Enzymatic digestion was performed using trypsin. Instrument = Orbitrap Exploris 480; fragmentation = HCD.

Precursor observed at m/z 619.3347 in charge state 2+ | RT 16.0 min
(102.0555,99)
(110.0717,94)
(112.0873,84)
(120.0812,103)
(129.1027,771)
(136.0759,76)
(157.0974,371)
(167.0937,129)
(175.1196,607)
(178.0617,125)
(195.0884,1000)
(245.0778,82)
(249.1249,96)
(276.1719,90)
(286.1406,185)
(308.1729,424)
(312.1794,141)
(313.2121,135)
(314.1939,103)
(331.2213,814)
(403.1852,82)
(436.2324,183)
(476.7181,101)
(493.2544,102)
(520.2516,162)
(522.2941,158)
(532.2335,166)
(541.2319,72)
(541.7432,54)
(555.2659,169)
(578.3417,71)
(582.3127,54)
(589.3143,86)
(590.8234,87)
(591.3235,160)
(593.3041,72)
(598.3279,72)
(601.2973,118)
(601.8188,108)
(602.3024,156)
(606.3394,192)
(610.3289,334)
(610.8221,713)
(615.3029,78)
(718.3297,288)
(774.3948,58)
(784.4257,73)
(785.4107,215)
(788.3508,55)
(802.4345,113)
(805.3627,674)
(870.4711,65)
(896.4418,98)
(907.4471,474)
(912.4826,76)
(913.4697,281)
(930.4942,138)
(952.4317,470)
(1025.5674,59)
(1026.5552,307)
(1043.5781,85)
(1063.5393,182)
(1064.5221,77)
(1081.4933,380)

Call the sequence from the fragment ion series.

The uncharged mass of the precursor at m/z 619.3347 (2+) is 1236.655 Da.

y ladder, starting at 19.018 for water plus a proton, read from the C-terminus:
y1 175.1196: +156.1018 = R
y2 331.2213: +156.1017 = R
y? 802.4345: +471.2132 = a gap of unknown composition
y? 930.4942: +128.0597 = Q
y? 1043.5781: +113.0839 = L/I
Remainder from the last y ion to MH+: 194.08 = tentatively G + H, order unknown

Here is the b series, read from the N-terminus and starting from a proton (1.007):
b2 195.0884: +194.0811 = tentatively G + H, order unknown
b3 308.1729: +113.0845 = L/I
b4 436.2324: +128.0595 = Q
b5 493.2544: +57.0220 = G
b6 606.3394: +113.0850 = L/I
b8 907.4471: +301.1077 = tentatively D + W, order unknown
b9 1063.5393: +156.0922 = R
Last b ion to whole peptide (MH+, less water): 156.11 = R

Reading, N- to C-terminus: [gap 194.0811]LQGL[gap 301.1077]RR (unresolved stretches are given as masses). Read L as L or I.

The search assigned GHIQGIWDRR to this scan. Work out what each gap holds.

194.0811 = GH (calculated 194.080)
301.1077 = WD (calculated 301.106)
The peptide's calculated mass is 1236.648 Da.

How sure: 99%
Assignments: y1 at 175.12 | y2 at 331.22 | y6 at 802.43 | y7 at 930.49 | y8 at 1043.58 | y8^2 at 522.29 | y9^2 at 590.82 | b2 at 195.09 | b3 at 308.17 | b4 at 436.23 | b5 at 493.25 | b6 at 606.34 | b8 at 907.45 | b9 at 1063.54 | y2-H2O at 313.21 | y2-NH3 at 314.19 | y4-NH3 at 615.30 | y6-H2O at 784.43 | y6-NH3 at 785.41 | y7-H2O at 912.48 | y7-NH3 at 913.47 | y8-H2O at 1025.57 | y8-NH3 at 1026.56 | y9-NH3^2 at 582.31 | b6-NH3 at 589.31 | a2 at 167.09 | a6 at 578.34 | prec-H2O^2 at 610.33 | prec-NH3^2 at 610.82 | imm. H at 110.07 | imm. R-NH3 at 112.09
Likely interfering peptide: GVEFSYNEHR/2 at m/z 619.29, with b2 at 157.10 | b3 at 286.14 | y2 at 312.18 | y4 at 555.27 | y5 at 718.33 | y6 at 805.36 | y7 at 952.43